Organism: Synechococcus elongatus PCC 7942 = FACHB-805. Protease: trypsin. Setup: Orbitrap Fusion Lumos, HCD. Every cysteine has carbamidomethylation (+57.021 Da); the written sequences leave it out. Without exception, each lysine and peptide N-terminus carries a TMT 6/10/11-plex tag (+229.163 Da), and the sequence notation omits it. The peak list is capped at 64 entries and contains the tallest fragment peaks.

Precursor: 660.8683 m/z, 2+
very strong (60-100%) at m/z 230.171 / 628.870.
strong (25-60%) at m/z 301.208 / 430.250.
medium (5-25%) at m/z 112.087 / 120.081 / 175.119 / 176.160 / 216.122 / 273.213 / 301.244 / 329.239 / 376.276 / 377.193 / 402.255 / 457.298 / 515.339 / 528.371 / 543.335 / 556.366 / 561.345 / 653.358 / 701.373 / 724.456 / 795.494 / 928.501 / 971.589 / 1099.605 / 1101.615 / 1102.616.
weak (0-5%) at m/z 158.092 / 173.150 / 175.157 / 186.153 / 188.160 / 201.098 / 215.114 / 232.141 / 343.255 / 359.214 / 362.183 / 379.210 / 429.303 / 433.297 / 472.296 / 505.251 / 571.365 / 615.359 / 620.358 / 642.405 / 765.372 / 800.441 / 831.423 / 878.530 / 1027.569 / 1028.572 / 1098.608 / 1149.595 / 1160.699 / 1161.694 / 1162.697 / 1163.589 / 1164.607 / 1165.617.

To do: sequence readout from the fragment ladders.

The neutral mass is 1319.722 Da for the 2+ precursor at m/z 660.8683.

The y series is read from the C-terminus and starts from water plus a proton (19.018):
y1 175.119: +156.101 = R
y2 232.141: +57.022 = G
y3 379.210: +147.069 = F
y? 765.372: +386.162 = residues not identified by this step
Remaining mass between the last y ion and MH+: 555.36 = residues not identified by this step

The b ions, taken from the N-terminus, build up from a proton (1.007):
b1 329.239: +328.232 = V with the terminal +229.16
b2 457.298: +128.059 = Q
b3 556.366: +99.068 = V
b5 724.456: +168.090 = perhaps A + P (order unknown)
b6 795.494: +71.038 = A

From b 795.494, y 379.210 and the neutral mass: 147.03 = M(+15.99)

Putting the steps together: VQV<gap 168.090>AM[Oxidation]FGR. This is not a full sequence.

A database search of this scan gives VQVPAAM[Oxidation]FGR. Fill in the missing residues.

168.090 Da is PA, whose residues add up to 168.090.
Its calculated mass is 1319.722 Da, and the precursor gives 1319.722.

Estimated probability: 0.99
Annotated peaks:
  628.870 prec-CH4SO++
  230.171 whole tag
  457.298 b2
  556.366 b3
  329.239 b1
  701.373 y7-CH4SO
  301.244 a1
  928.501 y9-CH4SO
  528.371 a3
  175.119 y1
  112.087 imm R-NH3
  795.494 b6
  120.081 imm F
  724.456 b5
  158.092 y1-NH3
  800.441 y8-CH4SO
  362.183 y3-NH3
  215.114 y2-NH3
  765.372 y7
  379.210 y3
  878.530 b7-CH4SO
  429.303 a2
  232.141 y2